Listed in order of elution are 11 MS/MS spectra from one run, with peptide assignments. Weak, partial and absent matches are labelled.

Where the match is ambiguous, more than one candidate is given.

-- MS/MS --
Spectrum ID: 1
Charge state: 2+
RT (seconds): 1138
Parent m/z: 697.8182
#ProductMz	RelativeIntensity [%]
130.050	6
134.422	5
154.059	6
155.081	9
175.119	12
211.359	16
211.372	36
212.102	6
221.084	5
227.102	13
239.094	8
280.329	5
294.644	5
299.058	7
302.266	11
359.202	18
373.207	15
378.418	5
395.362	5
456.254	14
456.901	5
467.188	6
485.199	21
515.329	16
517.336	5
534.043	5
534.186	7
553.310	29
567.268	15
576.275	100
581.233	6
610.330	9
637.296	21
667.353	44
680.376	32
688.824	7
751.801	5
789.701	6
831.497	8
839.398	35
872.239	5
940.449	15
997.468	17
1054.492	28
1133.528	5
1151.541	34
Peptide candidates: {"GGEPGGTGDGGPPPSR": "99%"}
Elemental formula: C56H87N19O23
Mass error: -0.3 ppm
Share of listed intensity explained: 61%
Protein: Segment polarity protein dishevelled homolog DVL-2 (Dvl2, Q60838)
Organism: Mus musculus
Residues whose order the peaks leave open: G1-E3, G8-D9, P14-S15
Marked peaks:
int(PG)	155.081
y1	175.119
int(PGG)	212.102
int(EP)	227.102
y3	359.202
y4	456.254
int(PGGTGD)	485.199
y5	553.310
y13-H2O 2+	567.268
y13 2+	576.275
y6	610.330
y7	667.353
y9	839.398
y10	940.449
y11	997.468
y12	1054.492
y13-H2O	1133.528
y13	1151.541

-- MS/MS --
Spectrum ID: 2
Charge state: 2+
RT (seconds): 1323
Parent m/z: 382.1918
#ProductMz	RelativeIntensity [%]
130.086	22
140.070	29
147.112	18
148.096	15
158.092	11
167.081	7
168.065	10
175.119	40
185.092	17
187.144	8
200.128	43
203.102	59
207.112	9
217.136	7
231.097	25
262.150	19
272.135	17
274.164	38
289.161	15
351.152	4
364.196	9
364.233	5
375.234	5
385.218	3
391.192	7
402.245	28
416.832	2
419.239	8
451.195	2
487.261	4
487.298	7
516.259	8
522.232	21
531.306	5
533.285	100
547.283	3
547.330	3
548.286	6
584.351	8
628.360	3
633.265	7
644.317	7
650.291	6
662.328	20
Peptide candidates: no reliable match

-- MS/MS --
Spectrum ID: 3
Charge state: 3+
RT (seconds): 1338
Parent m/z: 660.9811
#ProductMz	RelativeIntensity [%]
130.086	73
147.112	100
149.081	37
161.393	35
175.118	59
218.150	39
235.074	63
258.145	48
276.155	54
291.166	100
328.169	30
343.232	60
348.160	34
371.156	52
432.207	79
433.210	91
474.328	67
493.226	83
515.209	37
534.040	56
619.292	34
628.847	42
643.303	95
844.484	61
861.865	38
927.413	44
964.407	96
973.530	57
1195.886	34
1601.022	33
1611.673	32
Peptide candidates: unidentified

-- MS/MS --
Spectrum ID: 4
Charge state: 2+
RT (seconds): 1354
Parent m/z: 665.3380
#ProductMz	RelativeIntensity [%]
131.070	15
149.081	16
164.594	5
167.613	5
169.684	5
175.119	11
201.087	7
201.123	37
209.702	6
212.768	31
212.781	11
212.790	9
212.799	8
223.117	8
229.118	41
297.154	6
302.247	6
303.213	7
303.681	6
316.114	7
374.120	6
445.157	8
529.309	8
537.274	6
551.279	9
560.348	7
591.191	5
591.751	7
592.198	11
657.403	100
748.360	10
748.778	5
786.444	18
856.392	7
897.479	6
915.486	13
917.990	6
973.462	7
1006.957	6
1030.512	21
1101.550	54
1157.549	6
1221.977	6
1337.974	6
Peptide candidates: {"VEADEEPSAVRK": "99%"}
Elemental formula: C55H92N16O22
Mass error: +3.2 ppm
Share of listed intensity explained: 58%
Protein: Proliferation marker protein Ki-67 (Mki67, E9PVX6)
Organism: Mus musculus
Residues whose order the peaks leave open: V1-E2, S8-V10, R11-K12
Marked peaks:
int(EA)	201.087
a2	201.123
b2	229.118
y2	303.213
int(EAD)	316.114
int(DEE)	374.120
int(EADE)	445.157
y10 2+	551.279
y5	560.348
y6	657.403
y7	786.444
y8-H2O	897.479
y8	915.486
y9	1030.512
y10	1101.550

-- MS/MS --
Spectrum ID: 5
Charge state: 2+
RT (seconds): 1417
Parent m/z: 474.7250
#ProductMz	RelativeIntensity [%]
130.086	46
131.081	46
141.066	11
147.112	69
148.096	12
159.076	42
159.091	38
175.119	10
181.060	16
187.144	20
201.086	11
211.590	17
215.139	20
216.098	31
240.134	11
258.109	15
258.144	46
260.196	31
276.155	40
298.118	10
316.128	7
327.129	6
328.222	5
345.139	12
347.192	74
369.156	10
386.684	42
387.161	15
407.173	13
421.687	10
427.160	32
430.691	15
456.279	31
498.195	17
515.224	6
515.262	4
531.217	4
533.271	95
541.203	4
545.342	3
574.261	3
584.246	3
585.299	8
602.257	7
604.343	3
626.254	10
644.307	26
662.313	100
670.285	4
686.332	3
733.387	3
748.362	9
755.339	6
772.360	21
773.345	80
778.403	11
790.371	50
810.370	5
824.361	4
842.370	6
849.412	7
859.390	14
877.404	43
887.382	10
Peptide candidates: {"ASQEWAEK": "99%"}
Elemental formula: C41H61N11O15
Mass error: +0.6 ppm
Share of listed intensity explained: 73%
Protein: Nuclear mitotic apparatus protein 1 (Numa1, E9Q7G0)
Organism: Mus musculus
Residues whose order the peaks leave open: none
Marked peaks:
y1-NH3	130.086
a2	131.081
b2-H2O	141.066
y1	147.112
b2	159.076
immonium W	159.091
int(AE)	201.086
int(SQ)	216.098
int(QE)	258.109
y2-H2O	258.144
y2	276.155
int(EW-H2O)	298.118
int(EW)	316.128
int(SQE-H2O)	327.129
int(SQE)	345.139
y3	347.192
y6-H2O 2+	386.684
y7-NH3 2+	430.691
int(QEWA)	515.224
y4-H2O	515.262
int(SQEW)	531.217
y4	533.271
a5	574.261
b5-H2O	584.246
b5	602.257
y5-H2O	644.307
y5	662.313
y6-H2O	772.360
y6-NH3	773.345
y6	790.371
y7-H2O	859.390
y7	877.404

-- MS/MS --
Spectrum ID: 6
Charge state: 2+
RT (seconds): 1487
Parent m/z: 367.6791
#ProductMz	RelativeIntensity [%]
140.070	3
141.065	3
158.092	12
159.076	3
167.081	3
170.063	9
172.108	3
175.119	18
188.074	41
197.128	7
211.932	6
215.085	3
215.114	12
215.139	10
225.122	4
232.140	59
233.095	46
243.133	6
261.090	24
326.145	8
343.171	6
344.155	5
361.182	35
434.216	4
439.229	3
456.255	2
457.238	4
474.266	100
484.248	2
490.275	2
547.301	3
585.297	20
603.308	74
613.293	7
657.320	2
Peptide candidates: unknown

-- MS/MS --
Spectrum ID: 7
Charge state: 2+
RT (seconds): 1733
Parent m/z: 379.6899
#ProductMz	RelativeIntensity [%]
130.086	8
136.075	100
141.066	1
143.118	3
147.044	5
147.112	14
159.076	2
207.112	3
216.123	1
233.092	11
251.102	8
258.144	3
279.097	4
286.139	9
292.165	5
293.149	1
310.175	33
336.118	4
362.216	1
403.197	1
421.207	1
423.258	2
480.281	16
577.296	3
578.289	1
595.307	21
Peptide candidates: no peptide assigned

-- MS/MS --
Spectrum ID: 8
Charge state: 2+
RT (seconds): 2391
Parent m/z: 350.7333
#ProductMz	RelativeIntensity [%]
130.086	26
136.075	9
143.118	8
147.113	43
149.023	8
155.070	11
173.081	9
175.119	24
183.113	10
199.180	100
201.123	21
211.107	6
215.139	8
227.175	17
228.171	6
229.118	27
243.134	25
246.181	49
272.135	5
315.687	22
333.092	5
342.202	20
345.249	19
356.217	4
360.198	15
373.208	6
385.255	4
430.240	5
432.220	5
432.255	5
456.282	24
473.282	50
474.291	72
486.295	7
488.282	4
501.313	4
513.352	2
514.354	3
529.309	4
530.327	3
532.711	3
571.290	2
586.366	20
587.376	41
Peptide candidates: no confident match

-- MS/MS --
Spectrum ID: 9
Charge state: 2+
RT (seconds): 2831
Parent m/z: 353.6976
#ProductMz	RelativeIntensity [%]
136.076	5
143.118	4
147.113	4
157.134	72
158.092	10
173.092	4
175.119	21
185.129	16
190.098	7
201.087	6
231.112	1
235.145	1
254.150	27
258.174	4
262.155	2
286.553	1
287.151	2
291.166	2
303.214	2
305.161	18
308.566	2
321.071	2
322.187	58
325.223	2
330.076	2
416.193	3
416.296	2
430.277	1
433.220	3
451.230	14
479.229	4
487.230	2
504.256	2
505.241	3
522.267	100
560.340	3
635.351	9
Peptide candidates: none found

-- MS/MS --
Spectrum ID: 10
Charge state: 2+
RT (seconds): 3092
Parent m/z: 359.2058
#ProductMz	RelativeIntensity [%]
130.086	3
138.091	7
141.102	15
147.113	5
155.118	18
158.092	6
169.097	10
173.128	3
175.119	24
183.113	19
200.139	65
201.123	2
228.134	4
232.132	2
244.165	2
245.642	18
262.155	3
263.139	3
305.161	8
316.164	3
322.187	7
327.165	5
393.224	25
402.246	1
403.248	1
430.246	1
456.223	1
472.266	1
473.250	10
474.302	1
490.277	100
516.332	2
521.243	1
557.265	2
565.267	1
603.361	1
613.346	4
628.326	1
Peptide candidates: unknown

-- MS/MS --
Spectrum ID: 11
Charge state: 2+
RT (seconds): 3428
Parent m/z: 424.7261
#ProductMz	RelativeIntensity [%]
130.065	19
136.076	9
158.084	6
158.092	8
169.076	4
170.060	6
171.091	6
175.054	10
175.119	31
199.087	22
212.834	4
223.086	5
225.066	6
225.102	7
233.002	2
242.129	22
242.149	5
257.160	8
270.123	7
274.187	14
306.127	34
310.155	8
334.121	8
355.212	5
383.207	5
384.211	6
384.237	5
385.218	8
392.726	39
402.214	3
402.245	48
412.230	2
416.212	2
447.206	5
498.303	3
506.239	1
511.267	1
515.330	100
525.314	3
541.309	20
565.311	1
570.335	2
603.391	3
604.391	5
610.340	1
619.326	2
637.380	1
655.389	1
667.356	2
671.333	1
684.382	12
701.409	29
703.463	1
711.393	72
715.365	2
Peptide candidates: unidentified

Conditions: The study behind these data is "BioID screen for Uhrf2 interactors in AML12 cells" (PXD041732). The sample was prepared from Mus musculus. Peptides were generated by digestion with trypsin. MS/MS acquired on Q Exactive HF.